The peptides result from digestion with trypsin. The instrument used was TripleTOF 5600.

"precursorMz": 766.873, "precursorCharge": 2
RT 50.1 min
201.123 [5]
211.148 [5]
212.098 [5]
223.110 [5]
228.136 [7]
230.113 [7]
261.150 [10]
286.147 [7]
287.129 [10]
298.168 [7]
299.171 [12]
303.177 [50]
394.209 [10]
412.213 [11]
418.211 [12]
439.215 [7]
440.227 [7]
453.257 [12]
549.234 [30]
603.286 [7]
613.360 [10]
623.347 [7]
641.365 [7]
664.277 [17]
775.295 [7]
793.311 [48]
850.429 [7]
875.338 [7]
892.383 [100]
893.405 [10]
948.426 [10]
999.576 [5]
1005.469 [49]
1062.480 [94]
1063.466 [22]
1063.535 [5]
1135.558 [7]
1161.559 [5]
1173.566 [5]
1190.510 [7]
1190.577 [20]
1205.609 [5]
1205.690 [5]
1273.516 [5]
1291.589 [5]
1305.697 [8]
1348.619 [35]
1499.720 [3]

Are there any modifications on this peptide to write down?
No, nothing to report.

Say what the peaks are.
303.18: y2 +QR
418.21: y3 +D
664.28: y5 +DM
793.31: y6 +E
892.38: y7 +V
1005.47: y8 +I
1062.48: y9 +G
1291.59: y11 +TQ
1348.62: y12 +G
641.37: b7
286.15: y2-NH3
775.30: y6-H2O
623.35: b7-H2O
230.11: int. TQ
299.17: int. QGI

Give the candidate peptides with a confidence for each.
ALGTQGIVEDMDQR
Certainty: 0.99